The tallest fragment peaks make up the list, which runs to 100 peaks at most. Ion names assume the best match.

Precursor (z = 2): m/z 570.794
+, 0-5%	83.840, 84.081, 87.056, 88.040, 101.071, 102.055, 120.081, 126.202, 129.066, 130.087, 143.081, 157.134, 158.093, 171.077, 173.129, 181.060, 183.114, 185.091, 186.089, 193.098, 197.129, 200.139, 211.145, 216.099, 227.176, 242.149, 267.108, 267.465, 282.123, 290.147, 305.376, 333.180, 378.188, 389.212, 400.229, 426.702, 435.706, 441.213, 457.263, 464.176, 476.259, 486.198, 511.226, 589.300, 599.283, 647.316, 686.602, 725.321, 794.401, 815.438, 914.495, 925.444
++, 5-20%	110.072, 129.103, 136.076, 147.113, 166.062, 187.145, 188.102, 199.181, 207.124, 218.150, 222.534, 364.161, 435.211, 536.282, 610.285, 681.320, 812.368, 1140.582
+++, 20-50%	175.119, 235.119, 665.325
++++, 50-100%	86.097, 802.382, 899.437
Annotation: 175.119: y1 | 290.147: y2 | 389.212: y3 | 536.282: y4 | 665.325: y5 | 802.382: y6 | 899.437: y7 | 129.066: b2 | 242.149: b3 | 476.259: b5 | 158.093: y1-NH3 | 647.316: y5-H2O | 441.213: y7-H2O++ | 101.071: a2 | 1140.582: prec | 207.124: int(PH-CO) | 211.145: int(LP) | 235.119: int(PH) | 267.108: int(HE) | 364.161: int(PHE) | 511.226: int(PHEF) | 725.321: int(PHEFVD) | 86.097: immonium L/I | 88.040: immonium D | 102.055: immonium E | 110.072: immonium H | 120.081: immonium F
Best candidate: AGLPHEFVDR (very high, 99%)
Molecular formula: C51H77N15O15
Monoisotopic mass: 1139.5724 Da
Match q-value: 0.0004

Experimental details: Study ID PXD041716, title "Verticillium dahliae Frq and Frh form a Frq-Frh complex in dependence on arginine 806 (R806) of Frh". In terms of species, the sample is from Verticillium dahliae JR2. Experimental condition: strain: JR2; material: mycelium; medium: simulated xylem medium; time: 2 days; extract: GFP pull-down eluate. Digestion enzyme: trypsin. Instrument | Q Exactive HF. Fragment peaks have been charge-reduced to 1+ wherever their charge could be determined.